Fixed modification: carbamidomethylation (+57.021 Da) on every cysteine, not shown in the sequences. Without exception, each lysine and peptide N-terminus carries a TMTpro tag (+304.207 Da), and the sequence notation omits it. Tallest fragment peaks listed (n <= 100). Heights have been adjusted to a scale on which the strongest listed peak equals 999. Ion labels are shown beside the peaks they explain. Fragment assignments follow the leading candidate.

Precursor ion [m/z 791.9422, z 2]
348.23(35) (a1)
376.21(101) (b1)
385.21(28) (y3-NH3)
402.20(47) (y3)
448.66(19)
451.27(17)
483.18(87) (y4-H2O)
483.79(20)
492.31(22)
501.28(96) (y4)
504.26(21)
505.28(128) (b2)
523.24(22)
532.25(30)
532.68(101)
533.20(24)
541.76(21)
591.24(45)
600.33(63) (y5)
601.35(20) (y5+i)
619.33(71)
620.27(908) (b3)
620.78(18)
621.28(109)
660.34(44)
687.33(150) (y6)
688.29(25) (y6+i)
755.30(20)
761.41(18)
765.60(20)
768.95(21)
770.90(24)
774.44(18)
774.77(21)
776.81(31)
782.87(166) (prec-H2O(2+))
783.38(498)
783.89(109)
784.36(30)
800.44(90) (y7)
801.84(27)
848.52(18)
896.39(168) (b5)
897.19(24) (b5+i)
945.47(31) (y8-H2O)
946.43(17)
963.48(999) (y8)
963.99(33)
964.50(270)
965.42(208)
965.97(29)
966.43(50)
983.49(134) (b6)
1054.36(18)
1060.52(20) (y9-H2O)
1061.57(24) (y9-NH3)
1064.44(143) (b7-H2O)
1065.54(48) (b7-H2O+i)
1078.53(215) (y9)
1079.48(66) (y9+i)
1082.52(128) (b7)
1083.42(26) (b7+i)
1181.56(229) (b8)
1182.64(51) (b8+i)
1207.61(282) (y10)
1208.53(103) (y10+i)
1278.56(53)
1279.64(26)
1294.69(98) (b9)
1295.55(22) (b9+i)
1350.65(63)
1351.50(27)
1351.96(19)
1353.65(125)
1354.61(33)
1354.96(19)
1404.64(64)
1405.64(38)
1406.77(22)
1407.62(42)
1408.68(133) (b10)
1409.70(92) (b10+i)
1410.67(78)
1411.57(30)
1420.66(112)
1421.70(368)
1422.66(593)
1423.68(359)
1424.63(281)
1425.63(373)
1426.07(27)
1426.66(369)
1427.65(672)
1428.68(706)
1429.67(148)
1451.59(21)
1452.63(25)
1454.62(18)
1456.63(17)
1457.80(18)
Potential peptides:
1. AEDYLSVVLNR | firm, 99%
Modifications: only the fixed ones
Formula: C64[13C]7H116N16[15N]2O22
Mass error: +0.7 ppm
Explained intensity: 42%
Neutral mass: 1581.870 Da

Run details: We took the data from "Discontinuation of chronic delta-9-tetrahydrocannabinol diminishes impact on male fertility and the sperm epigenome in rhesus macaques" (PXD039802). Origin (species): Macaca mulatta. Conditions of this sample: run type: fraction series; material: seminal fluid; mixed conditions: pre-THC, moderate THC, heavy THC and post-discontinuation samples plus pooled reference. The digesting enzyme was trypsin. Spectra were acquired on Orbitrap Fusion. Expect fragment mass errors of up to 0.5 m/z.